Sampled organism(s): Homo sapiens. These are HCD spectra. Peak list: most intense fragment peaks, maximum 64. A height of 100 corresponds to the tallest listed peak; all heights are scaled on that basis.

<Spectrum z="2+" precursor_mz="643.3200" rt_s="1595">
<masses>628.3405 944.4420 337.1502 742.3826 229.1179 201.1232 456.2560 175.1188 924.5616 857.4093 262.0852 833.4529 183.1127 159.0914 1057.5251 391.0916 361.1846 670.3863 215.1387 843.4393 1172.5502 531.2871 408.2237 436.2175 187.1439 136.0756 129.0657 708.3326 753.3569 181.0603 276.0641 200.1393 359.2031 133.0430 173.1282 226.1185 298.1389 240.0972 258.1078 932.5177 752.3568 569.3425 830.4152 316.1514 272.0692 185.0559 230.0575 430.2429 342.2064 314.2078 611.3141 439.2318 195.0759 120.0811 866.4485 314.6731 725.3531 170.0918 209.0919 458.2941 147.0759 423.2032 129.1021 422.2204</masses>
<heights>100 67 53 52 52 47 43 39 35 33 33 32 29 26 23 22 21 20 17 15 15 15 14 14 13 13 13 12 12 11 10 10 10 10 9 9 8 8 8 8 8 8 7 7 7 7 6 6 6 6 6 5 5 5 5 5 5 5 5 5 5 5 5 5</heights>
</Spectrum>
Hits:
1. LDLSDNPGLGER - 99%
Elemental formula: C53H88N16O21
Calculated mass: 1284.6310 Da
Error: -4.3 ppm
Cleavages seen: 9 of 11
Source protein: Monocyte differentiation antigen CD14 (CD14, P08571)
Residues: 199-210
Organism: Homo sapiens
Order not shown by the fragments: G8-L9, G10-E11
Matched peaks: 175.12 is y1; 361.18 is y3; 531.29 is y5; 628.34 is y6; 314.67 is y6^2; 742.38 is y7; 857.41 is y8; 944.44 is y9; 1057.53 is y10; 1172.55 is y11; 229.12 is b2; 456.26 is y4-H2O; 611.31 is y6-NH3; 725.35 is y7-NH3; 201.12 is a2; 314.21 is a3; 298.14 is internal DLS-H2O; 316.15 is internal DLS